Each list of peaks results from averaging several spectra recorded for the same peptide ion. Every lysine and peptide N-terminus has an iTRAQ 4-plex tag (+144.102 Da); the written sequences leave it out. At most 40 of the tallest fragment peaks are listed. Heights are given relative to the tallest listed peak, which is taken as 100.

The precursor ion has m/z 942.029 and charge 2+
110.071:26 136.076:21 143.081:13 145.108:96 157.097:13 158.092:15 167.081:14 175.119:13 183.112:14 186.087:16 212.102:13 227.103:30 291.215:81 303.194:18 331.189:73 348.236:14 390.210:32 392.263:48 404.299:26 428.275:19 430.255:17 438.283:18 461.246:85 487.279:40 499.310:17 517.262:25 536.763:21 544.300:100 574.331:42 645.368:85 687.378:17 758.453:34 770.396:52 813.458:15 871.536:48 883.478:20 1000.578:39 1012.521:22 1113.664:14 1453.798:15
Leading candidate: WVGGPEIELIAIATGGR (near certain, 99%)
Modifications: only the fixed ones
Elemental formula: C83[13C]3H139N22[15N]O24
Matched intensity: 69%
Backbone bonds with an ion: 13 of 16
Order not shown by the fragments: P5-E6, T14-G16
Annotation: y1 +R (175.119), y4 +TGG (390.210), y5 +A (461.246), y6 +I (574.331), y7 +A (645.368), y8 +I (758.453), y9 +L (871.536), y10 +E (1000.578), y11 +I (1113.664), y15 (1453.798), b1 +W (331.189), b2 +V (430.255), b3 +G (487.279), b4 +G (544.300), b6 +PE (770.396), b7 +I (883.478), b8 +E (1012.521), y1-17 (158.092), a1 (303.194), int VG (157.097), int GGP (212.102), int PE (227.103), intact tag (145.108)

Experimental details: Species: Plasmodium falciparum. The experiment used HCD for fragmentation.